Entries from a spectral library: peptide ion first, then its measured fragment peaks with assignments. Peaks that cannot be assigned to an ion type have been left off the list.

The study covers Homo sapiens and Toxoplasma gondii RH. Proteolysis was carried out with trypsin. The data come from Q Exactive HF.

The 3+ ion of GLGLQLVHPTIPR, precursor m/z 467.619
{110.072, 3} (imm(H))|{143.118, 14} (a2)|{171.113, 5} (b2)|{175.119, 5} (y1)|{183.150, 5} (int IP-CO)|{211.144, 3} (int IP)|{255.146, 4} (y2-NH3)|{272.172, 5} (y2)|{299.172, 13} (int GLQ)|{360.712, 3} (y6++)|
{412.256, 6} (int LGLQ)|{486.306, 7} (y4)|{522.307, 5} (y9-NH3++)|{583.357, 100} (y5)|{720.416, 71} (y6)|{819.484, 49} (y7)|{932.571, 33} (y8)|{1060.624, 11} (y9)
Chance of being right: 99%